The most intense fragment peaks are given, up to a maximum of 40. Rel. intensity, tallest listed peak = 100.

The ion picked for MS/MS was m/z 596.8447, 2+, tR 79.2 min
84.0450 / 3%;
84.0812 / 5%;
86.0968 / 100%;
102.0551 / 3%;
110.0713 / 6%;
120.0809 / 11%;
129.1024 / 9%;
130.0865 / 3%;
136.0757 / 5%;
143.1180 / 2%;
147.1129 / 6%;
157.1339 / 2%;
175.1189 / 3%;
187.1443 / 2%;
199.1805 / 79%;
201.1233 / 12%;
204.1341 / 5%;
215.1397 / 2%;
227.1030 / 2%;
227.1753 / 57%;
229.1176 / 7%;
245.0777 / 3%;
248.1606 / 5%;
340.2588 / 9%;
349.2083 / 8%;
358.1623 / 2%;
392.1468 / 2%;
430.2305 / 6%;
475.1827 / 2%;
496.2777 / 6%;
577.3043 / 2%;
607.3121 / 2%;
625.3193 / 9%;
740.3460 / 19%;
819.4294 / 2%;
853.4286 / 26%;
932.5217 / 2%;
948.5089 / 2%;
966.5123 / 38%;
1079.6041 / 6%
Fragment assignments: Imm-L/I = 86.0968, a2 = 199.1805, b2 = 227.1753, y8 = 966.5123, y7 = 853.4286, y6 = 740.3460, internal LD-28 = 201.1233, Imm-F = 120.0809, b3 = 340.2588, y5 = 625.3193, y1-18 = 129.1024, y3 = 349.2083, internal LD = 229.1176, y4 = 496.2777, y9 = 1079.6041, y1 = 147.1129, Imm-K-17 = 84.0812, y2 = 248.1606, Imm-E = 102.0551, Imm-E-18 = 84.0450, y1-17 = 130.0865, internal DE = 245.0777, internal LDE = 358.1623, y8-18 = 948.5089, internal DEF = 392.1468, y5-18 = 607.3121
Plausible peptides: {"ILLLDEFTTK": 0.99}
Elemental formula: C56H93N11O17 | Monoisotopic mass: 1191.6751 Da | Precursor error: -0.2 ppm | Cleavages seen: 9 of 9 | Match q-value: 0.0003 | Observed mass: 1191.675 Da | Residues the ladder does not order: none

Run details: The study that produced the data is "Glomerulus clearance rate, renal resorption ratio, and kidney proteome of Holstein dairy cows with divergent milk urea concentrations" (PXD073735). The material is from Bos taurus. Experimental condition: strain: German Holstein; material: kidney cortex and medulla; medium: total mixed ration, 15% crude protein. The sample was digested using trypsin. Spectrometer: Q Exactive HF.